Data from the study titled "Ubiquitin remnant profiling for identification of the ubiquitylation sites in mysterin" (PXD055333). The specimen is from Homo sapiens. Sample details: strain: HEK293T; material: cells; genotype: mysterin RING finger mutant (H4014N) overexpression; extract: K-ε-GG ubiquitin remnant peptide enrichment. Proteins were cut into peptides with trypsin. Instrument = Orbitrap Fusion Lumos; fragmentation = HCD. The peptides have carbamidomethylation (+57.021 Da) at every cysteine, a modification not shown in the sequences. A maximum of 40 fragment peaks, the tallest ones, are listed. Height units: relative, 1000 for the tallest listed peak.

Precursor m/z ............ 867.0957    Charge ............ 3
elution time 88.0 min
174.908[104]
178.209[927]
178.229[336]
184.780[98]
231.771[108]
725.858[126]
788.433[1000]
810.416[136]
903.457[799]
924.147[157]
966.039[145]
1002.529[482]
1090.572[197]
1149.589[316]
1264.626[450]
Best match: IQK[GG]LCYGLNMDFVDPAQITMK [high, 90%]
Molecular formula: C114H183N29O34S3
From protein: Ribonucleoside-diphosphate reductase large subunit (RRM1, P23921)
Residues: 22-42
Taxon: Homo sapiens
Order not shown by the fragments: I1-L8, N9-M10, P15-K21
Peak assignments: 788.43 (y7+); 903.46 (y8+); 1002.53 (y9+); 1090.57 (b8+); 1149.59 (y10+); 1264.63 (y11+)